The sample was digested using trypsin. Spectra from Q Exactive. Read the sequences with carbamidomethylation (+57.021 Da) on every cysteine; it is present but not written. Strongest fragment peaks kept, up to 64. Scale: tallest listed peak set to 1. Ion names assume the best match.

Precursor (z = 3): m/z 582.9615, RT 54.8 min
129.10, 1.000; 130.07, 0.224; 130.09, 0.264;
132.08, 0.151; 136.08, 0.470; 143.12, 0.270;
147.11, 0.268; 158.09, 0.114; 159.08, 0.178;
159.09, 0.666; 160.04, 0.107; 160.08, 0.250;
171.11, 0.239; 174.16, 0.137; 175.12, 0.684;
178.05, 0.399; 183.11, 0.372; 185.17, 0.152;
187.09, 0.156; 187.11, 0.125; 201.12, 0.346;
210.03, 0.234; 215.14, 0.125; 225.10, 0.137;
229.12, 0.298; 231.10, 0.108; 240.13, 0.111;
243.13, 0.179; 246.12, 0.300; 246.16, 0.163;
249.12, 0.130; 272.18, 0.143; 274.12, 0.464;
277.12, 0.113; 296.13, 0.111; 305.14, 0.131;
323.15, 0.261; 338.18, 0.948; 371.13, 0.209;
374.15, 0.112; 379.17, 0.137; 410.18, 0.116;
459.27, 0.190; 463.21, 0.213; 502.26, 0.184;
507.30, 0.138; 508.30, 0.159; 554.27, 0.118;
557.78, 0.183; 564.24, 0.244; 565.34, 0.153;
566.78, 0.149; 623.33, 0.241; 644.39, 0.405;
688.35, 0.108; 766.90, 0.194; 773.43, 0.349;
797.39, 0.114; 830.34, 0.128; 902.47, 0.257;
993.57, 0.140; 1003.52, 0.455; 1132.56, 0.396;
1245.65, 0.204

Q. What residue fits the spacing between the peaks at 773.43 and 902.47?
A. The match is glutamate (E): gap 129.04, residue mass 129.04.

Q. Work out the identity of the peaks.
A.
m/z 175.12: y1 +R
m/z 246.16: y2 +A
m/z 459.27: y4 +NV
m/z 644.39: y6 +GK
m/z 773.43: y7 +E
m/z 902.47: y8 +E
m/z 1003.52: y9 +T
m/z 502.26: y9^2+
m/z 1132.56: y10 +E
m/z 566.78: y10^2+
m/z 1245.65: y11 +L
m/z 623.33: y11^2+
m/z 229.12: b2 +LD
m/z 158.09: y1-NH3
m/z 557.78: y10-H2O^2+
m/z 201.12: a2
m/z 159.09: imm(W)

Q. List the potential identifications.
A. LDSWLETEEGKNVAR, confident, 99%